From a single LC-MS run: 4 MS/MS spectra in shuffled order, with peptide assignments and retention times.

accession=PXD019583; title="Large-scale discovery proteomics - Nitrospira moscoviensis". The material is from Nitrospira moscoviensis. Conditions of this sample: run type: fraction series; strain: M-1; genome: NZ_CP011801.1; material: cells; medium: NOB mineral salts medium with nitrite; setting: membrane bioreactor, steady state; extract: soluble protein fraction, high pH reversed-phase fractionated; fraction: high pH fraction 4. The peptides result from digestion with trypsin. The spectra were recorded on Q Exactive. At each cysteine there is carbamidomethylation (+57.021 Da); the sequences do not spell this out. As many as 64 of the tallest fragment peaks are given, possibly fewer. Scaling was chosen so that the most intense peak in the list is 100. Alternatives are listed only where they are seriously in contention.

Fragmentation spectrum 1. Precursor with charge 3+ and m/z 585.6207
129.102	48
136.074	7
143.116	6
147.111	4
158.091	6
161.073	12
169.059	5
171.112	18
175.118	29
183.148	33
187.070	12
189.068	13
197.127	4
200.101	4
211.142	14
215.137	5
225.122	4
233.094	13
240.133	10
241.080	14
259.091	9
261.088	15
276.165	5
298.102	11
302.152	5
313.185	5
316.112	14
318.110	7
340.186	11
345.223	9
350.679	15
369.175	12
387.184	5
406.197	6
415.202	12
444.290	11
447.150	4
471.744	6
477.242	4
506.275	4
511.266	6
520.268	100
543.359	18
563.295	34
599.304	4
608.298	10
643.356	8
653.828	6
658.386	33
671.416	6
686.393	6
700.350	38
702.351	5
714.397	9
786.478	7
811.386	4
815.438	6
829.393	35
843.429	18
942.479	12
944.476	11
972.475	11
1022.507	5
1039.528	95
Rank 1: LGMEEGVPIEHGMVTR - near certain, 99%
Marked peaks: [(143.116, "a2"), (158.091, "y1-NH3"), (161.073, "internal GM-CO"), (169.059, "internal EG-H2O"), (171.112, "b2"), (175.118, "y1"), (183.148, "internal PI-CO"), (187.070, "internal EG"), (189.068, "internal GM"), (197.127, "internal VP"), (211.142, "internal PI"), (233.094, "internal ME-CO"), (241.080, "internal EE-H2O"), (259.091, "internal EE"), (261.088, "internal ME"), (276.165, "y2"), (298.102, "internal EEG-H2O"), (302.152, "b3"), (316.112, "internal EEG"), (318.110, "internal GME"), (340.186, "internal PIE"), (350.679, "y6^2"), (406.197, "y7-H2O^2"), (415.202, "y7^2"), (447.150, "internal GMEE"), (471.744, "y8^2"), (477.242, "internal PIEH"), (506.275, "y4"), (511.266, "y9-H2O^2"), (520.268, "y9^2"), (563.295, "y5"), (653.828, "y12-H2O^2"), (700.350, "y6"), (811.386, "y7-H2O"), (829.393, "y7"), (942.479, "y8"), (1022.507, "y9-NH3"), (1039.528, "y9")]
Elution time: 54.0 minutes

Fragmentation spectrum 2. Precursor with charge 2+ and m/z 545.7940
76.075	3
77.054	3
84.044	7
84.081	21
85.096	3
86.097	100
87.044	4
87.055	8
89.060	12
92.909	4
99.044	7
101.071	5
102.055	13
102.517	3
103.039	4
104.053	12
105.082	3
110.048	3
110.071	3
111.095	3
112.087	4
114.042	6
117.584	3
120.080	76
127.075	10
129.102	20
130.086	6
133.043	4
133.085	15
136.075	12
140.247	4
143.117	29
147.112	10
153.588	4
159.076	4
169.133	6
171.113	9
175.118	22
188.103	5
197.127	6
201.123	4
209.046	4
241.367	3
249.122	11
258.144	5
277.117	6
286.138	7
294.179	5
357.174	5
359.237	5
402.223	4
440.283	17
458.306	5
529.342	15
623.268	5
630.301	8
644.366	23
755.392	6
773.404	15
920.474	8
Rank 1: GLFEDAVALR - near certain, 99%
Marked peaks: [(84.044, "immonium E-H2O"), (86.097, "immonium L/I"), (102.055, "immonium E"), (112.087, "immonium R-NH3"), (120.080, "immonium F"), (143.117, "a2"), (171.113, "b2"), (175.118, "y1"), (249.122, "internal FE-CO"), (277.117, "internal FE"), (286.138, "internal DAV"), (357.174, "internal DAVA"), (359.237, "y3"), (458.306, "y4"), (529.342, "y5"), (644.366, "y6"), (755.392, "y7-H2O"), (773.404, "y7"), (920.474, "y8")]
Elution time: 72.9 minutes

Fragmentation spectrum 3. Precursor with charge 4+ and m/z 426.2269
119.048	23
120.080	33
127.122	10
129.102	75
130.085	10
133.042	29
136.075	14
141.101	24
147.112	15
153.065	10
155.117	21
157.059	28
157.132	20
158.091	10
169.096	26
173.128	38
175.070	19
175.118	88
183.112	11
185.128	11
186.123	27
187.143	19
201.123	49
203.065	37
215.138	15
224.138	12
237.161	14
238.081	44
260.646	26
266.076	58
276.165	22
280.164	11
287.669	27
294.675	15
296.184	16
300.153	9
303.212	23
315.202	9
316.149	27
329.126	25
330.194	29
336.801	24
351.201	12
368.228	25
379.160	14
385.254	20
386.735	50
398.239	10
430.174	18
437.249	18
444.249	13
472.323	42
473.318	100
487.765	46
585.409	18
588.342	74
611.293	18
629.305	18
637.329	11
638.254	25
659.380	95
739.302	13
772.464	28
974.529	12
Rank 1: KAPACTVSDLADGLKR - near certain, 99%
Marked peaks: [(133.042, "immonium C(cam)"), (158.091, "y1-NH3"), (175.118, "y1"), (183.112, "b2-NH3"), (237.161, "y4^2"), (280.164, "b3-NH3"), (294.675, "y5^2"), (300.153, "internal DLA"), (303.212, "y2"), (316.149, "internal SDL"), (329.126, "internal PAC"), (330.194, "y6^2"), (351.201, "b4-NH3"), (368.228, "b4"), (386.735, "y7^2"), (430.174, "internal PACT"), (444.249, "y8^2"), (473.318, "y4"), (487.765, "y9^2"), (588.342, "y5"), (611.293, "b6-H2O"), (629.305, "b6"), (659.380, "y6"), (772.464, "y7"), (974.529, "y9")]
Elution time: 42.6 minutes

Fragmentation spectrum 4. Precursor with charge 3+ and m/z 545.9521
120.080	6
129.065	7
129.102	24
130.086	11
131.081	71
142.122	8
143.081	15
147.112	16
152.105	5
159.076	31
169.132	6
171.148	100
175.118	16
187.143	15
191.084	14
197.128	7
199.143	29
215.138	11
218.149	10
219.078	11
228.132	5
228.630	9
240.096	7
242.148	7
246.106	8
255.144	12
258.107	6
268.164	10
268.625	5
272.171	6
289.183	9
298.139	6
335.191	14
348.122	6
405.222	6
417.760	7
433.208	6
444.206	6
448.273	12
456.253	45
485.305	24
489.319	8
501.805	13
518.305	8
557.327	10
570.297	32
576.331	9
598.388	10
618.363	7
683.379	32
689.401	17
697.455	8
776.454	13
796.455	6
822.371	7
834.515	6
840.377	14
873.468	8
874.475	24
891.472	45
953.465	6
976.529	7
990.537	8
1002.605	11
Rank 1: SASMEQPAHVIPVAAK - near certain, 99%
Marked peaks: [(129.102, "y1-H2O"), (130.086, "y1-NH3"), (131.081, "a2"), (147.112, "y1"), (159.076, "b2"), (218.149, "y2"), (242.148, "internal VAA"), (246.106, "b3"), (268.164, "internal PVA"), (289.183, "y3"), (348.122, "internal SME"), (405.222, "internal PAHV"), (417.760, "y8^2"), (485.305, "y5"), (501.805, "y10^2"), (518.305, "internal PAHVI"), (598.388, "y6"), (697.455, "y7"), (834.515, "y8"), (1002.605, "y10")]
Probable second peptide in the scan: EGKGDGPAGAILNPSPR, charge 3, m/z 545.95; its peaks: y1 175.118, y2 272.171, y4 456.253, y5 570.297, y6 683.379, b10 840.377, b11 953.465
Elution time: 37.1 minutes